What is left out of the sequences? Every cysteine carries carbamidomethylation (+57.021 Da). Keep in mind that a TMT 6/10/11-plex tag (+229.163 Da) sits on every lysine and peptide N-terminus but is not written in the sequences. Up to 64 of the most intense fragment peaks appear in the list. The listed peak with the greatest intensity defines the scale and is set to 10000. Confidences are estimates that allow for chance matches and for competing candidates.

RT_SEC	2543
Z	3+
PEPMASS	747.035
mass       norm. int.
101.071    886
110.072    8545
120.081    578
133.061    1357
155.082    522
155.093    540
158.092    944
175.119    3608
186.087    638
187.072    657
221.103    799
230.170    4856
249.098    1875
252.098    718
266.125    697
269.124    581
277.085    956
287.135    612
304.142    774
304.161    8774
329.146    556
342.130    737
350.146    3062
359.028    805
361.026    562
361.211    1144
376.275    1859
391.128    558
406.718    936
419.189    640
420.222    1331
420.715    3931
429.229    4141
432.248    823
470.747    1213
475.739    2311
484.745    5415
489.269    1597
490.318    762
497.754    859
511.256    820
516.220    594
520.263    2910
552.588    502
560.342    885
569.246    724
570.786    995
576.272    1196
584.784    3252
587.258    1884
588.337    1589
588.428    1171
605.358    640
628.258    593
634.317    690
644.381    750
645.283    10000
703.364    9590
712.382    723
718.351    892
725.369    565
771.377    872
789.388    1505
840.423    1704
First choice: MAGVDHQAEVIVDPEDER (prob. 99%)
Mods: only the fixed ones; Elemental formula: C91[13C]4H152N25[15N]O34S; Calculated mass: 2238.0790 Da; Bond coverage: 14 of 17; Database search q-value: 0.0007; Neutral mass: 2238.083 Da
Annotation:
175.119  y1+
304.161  y2+
419.189  y3+
645.283  y5+
361.211  b1+
432.248  b2+
489.269  b3+
588.337  b4+
703.364  b5+
840.423  b6+
420.715  b6++
484.745  b7++
520.263  b8++
584.784  b9++
634.317  b10++
158.092  y1-NH3+
287.135  y2-NH3+
628.258  y5-NH3+
475.739  b7-H2O++
511.256  b8-H2O++
576.272  b9-NH3++
789.388  b13-NH3++
560.342  a4+
266.125  int(HQ)
329.146  int(QAE)
342.130  int(DPE)
101.071  Q immonium
110.072  H immonium
230.170  whole tag

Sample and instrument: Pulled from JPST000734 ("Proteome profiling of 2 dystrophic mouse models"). Source species: Mus musculus. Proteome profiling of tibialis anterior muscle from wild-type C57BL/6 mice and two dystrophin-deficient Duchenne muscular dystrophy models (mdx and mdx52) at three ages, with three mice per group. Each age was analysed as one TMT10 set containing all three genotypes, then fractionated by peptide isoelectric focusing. The sample: strain: C57BL/6 background; material: tibialis anterior muscle; health: mixed: healthy and Duchenne muscular dystrophy models; time: 16 weeks of age; multiplexed genotypes: wild type, mdx, mdx52 (3 mice each); fraction: IEF fraction 17. The digest was prepared with trypsin. Instrument: Q Exactive; fragmentation: HCD.